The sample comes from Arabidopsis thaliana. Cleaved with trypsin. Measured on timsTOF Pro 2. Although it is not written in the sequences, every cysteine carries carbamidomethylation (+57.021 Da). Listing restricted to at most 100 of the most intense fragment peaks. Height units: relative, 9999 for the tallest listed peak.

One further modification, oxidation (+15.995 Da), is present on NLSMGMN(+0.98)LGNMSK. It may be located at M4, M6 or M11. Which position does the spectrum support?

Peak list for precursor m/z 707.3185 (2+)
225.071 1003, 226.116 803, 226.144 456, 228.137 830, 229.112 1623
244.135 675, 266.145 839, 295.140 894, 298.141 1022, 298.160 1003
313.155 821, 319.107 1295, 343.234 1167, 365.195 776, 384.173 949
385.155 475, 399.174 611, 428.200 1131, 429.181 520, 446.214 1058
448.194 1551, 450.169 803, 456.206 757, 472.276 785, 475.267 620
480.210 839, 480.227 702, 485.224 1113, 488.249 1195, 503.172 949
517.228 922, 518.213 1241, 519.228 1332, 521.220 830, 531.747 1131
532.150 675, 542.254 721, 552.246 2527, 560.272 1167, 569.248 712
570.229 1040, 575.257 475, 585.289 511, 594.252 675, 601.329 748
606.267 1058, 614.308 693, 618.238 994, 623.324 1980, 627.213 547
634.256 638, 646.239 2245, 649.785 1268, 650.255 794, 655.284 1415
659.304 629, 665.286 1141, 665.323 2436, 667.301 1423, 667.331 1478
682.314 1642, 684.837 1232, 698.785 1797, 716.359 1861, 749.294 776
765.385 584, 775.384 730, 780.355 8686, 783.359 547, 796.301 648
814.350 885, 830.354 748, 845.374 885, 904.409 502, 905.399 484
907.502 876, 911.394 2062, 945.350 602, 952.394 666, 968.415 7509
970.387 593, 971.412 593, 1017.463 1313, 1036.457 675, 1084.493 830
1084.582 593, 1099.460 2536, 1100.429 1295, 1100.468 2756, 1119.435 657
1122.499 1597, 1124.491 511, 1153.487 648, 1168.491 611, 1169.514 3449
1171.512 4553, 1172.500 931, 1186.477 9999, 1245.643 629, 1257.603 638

Modification at M11 explains y5 at 552.246, y6 at 665.323 and y7 at 780.355; modification at M6 does not. There is a fit between y5 at 552.246, y7 at 780.355 and y9 at 968.415 and M11, and none between y5 at 552.246, y7 at 780.355 and y9 at 968.415 and M4. NLSMGMN(+0.98)LGNM(+15.99)SK, with M11 as the site.

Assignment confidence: 99%
Labelled peaks: 228.137 b2, 298.141 b3-NH3, 319.107 internal GNM(+15.99), 428.200 b4-H2O, 429.181 b4-NH3, 446.214 b4, 456.206 y8++, 485.224 b5-H2O, 488.249 y5-CH4SO, 552.246 y5, 601.329 y6-CH4SO, 665.323 y6, 698.785 precursor-NH3++, 716.359 y7-CH4SO, 749.294 b7, 780.355 y7, 911.394 y8, 968.415 y9, 1099.460 y10, 1100.468 y10 isotope, 1168.491 y11-H2O, 1186.477 y11